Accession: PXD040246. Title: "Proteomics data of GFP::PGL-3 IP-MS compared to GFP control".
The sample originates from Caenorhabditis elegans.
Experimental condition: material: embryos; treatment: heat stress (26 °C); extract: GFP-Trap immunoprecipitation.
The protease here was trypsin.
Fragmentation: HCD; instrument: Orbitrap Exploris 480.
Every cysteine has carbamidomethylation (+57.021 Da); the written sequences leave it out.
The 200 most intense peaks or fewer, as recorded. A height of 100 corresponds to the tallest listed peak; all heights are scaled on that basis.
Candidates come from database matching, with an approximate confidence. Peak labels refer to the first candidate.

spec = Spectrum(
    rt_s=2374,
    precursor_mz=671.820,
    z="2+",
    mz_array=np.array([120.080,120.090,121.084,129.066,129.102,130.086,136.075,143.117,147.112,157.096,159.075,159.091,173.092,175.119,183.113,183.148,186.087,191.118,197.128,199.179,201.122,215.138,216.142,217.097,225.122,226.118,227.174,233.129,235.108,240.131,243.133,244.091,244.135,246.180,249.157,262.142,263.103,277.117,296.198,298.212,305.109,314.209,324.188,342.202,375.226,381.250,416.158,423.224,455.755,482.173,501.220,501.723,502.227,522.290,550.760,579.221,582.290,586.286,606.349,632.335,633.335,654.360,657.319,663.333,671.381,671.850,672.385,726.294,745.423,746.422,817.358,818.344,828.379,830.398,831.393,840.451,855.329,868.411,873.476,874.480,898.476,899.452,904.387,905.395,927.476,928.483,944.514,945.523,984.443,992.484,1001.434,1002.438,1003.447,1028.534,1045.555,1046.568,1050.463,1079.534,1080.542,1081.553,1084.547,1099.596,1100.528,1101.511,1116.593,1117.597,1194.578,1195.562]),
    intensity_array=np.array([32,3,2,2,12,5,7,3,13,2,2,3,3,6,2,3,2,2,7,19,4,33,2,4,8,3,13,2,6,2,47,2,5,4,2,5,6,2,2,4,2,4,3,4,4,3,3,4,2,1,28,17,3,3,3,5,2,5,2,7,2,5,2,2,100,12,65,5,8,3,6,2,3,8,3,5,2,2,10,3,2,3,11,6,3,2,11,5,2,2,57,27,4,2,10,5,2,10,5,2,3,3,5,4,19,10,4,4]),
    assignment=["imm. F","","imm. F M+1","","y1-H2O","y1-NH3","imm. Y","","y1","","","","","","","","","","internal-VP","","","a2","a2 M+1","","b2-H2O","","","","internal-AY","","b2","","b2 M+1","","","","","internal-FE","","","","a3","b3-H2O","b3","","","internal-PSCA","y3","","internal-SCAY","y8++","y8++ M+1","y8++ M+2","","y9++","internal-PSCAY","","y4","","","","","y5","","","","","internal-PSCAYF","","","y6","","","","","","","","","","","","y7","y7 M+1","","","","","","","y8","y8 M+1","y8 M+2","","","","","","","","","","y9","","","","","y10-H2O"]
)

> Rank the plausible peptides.
ELVPSCAYFEK
Conf.: 99%